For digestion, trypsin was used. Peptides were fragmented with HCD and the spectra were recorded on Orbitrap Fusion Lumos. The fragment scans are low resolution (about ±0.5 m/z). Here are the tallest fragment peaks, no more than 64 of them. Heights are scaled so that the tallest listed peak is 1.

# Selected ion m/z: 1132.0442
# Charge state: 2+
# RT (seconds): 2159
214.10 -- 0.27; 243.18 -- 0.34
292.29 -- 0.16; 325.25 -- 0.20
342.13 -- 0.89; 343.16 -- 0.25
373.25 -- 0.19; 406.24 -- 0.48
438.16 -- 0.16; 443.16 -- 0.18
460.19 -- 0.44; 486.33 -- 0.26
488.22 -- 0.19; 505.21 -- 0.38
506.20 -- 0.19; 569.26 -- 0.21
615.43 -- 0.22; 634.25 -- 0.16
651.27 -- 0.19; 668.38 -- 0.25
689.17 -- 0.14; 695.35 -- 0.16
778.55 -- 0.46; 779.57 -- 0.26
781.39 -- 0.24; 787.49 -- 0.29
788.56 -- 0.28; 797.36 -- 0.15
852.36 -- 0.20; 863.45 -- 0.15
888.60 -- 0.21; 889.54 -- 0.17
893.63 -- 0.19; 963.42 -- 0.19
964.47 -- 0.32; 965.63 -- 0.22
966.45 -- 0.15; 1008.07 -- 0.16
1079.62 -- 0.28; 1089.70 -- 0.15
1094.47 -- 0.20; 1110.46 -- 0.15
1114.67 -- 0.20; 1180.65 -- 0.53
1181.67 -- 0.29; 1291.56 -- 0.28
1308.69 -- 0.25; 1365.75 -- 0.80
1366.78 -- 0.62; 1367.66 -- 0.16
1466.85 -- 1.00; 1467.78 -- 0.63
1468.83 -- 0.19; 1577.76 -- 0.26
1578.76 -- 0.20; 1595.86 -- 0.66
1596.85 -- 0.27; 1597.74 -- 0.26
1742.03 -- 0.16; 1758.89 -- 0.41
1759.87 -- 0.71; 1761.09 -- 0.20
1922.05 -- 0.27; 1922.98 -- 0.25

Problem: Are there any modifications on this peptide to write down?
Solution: Modifications to report: none.

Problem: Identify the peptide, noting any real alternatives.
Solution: VNQYYETGQTDADYELLIK
Chance of being right: 99%
Runners-up: none in contention

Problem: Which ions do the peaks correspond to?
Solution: 214.10: b2, 243.18: y2-NH3, 325.25: b3-NH3, 342.13: b3, 373.25: y3, 486.33: y4, 488.22: b4-NH3, 505.21: b4, 615.43: y5, 651.27: b5-NH3, 668.38: b5, 778.55: y6, 779.57: y6 iso1, 797.36: b6, 893.63: y7, 964.47: y8, 965.63: y8 iso1, 1079.62: y9, 1180.65: y10, 1181.67: y10 iso1, 1308.69: y11, 1365.75: y12, 1366.78: y12 iso1, 1466.85: y13, 1467.78: y13 iso1, 1577.76: y14-H2O, 1578.76: y14-H2O iso1, 1595.86: y14, 1596.85: y14 iso1, 1758.89: y15, 1759.87: b15-H2O, 1922.05: y16, 1922.98: y16 iso1

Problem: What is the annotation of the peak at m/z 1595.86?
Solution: Assignment for m/z 1595.86: y14, i.e. the last 14 residues (ETGQTDADYELLIK), charge 1+.

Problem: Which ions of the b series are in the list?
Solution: b2, b3, b4, b5 and b6.